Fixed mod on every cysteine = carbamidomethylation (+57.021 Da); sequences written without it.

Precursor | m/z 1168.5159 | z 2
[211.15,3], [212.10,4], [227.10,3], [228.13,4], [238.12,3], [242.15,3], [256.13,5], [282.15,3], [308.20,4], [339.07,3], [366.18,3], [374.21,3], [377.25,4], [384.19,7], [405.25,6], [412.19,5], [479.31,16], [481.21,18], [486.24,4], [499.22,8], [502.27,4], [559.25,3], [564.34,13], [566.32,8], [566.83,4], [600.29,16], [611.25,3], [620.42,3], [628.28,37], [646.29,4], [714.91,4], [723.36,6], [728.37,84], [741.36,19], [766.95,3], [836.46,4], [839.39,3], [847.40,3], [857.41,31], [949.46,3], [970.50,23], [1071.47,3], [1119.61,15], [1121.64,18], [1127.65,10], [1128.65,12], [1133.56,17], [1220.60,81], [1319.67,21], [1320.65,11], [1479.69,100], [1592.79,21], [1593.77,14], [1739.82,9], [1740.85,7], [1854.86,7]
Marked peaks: 227.10 -> internal-EP, 228.13 -> internal-VQ, 256.13 -> b3-98, 374.21 -> y3, 384.19 -> b4-98, 499.22 -> b5-98, 502.27 -> y4, 646.29 -> b6-98, 728.37 -> y6, 839.39 -> y7-18, 857.41 -> y7, 970.50 -> y8, 1133.56 -> y9, 1220.60 -> y10, 1319.67 -> y11, 1479.69 -> y12, 1592.79 -> y13, 1739.82 -> y14, 1854.86 -> y15
Peptide matches:
* S[Phospho]SVQDFICVSYLEPEQQAR, 75%
* SS[Phospho]VQDFICVSYLEPEQQAR, 25%
Same sequence; the site is what is uncertain.
Protein: Ras and Rab interactor 3 (RIN3, Q8TB24); Location: 874-892; Observed mass: 2335.017 Da

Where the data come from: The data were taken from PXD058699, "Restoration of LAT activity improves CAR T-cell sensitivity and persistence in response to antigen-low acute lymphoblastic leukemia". Organism of origin: Homo sapiens. enzyme=trypsin. Data acquired on Q Exactive HF-X. Fragment peaks have been charge-reduced to 1+ wherever their charge could be determined.